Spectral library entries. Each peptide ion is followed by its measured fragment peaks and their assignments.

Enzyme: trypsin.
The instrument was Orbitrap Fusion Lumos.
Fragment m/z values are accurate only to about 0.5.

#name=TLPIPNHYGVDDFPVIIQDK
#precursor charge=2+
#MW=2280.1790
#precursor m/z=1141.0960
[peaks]
110.20,32 [imm. H]  129.17,18 [y_1-18]  147.18,28 [y_1]  183.16,61  187.06,40 [a_2]  197.16,24 [b_2-18]  211.15,46  212.17,22
215.10,58 [b_2]  226.16,19  244.15,30 [y_2-18]  262.24,62 [y_2]  284.30,17 [a_3]  310.18,29  312.23,60 [b_3]  349.10,39
372.20,46 [y_3-18]  373.19,45  390.16,74 [y_3]  391.23,16 [y_3 M+1]  443.11,16  484.22,18  503.27,100 [y_4]  512.25,43
559.30,19  616.33,39 [y_5]  628.48,19  726.39,22  783.05,19  783.97,17  812.41,40 [y_7]  823.43,28 [y_14(2+)]
898.24,17  920.45,19  929.05,78 [y_16(2+)]  936.41,16 [b_8]  959.50,37 [y_8]  1033.99,32 [y_18(2+)]  1045.38,25  1345.58,25 [y_12]
ID confidence: 99%